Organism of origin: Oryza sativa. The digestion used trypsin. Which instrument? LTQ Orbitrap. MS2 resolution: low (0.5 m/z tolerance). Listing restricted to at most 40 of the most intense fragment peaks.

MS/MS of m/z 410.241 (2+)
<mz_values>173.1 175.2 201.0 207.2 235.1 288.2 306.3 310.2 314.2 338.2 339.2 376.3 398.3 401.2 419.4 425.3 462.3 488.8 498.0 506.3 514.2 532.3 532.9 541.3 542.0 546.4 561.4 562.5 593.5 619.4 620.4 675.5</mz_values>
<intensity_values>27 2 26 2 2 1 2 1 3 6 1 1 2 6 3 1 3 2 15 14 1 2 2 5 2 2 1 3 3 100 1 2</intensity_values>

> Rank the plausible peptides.
1) TVLSIMR (very strong, 98%)

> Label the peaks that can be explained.
y5 at 619.4, a2 at 173.1, b2 at 201.0, y4 at 506.3, y3 at 419.4, b3 at 314.2, y2 at 306.3, y5 iso1 at 620.4